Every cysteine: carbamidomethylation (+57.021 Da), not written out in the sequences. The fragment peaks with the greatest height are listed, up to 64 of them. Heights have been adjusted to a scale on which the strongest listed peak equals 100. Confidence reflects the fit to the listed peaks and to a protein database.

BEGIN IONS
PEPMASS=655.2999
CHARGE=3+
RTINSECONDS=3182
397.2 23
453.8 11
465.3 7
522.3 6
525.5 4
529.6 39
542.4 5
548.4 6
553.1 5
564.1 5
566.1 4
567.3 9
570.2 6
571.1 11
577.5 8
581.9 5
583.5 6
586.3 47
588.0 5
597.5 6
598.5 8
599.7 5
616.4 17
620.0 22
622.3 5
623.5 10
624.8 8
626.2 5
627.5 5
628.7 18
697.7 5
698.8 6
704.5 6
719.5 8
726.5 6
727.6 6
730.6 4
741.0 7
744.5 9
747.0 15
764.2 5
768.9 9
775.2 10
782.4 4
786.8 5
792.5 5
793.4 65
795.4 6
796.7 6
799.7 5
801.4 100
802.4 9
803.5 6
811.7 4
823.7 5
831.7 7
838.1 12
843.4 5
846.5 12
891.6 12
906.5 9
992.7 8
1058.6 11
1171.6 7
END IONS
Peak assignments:
y5 567.3
y7 793.4
y7²⁺ 397.2
y8 906.5
y8²⁺ 453.8
y11²⁺ 623.5
b8²⁺ 465.3
b9 1058.6
b9²⁺ 529.6
b10 1171.6
b10²⁺ 586.3
Peptide candidates:
1. RCGDDDPLELPEGTSFR, probability 90%
Modified residues: only the fixed ones
Monoisotopic mass: 1962.8742 Da
Precursor error: +1.9 ppm
Share of listed intensity explained: 33%
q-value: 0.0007

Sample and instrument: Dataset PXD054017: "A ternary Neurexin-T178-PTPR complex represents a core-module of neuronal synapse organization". Species in the dataset: Mus musculus and Rattus norvegicus. The sample: material: brain membrane fraction; treatment: affinity purification with anti-GBRG2; method: Orbitrap Elite, CID top10. Peptides were produced with trypsin as the protease. Low-resolution MS/MS; allow 0.5 m/z on fragment masses.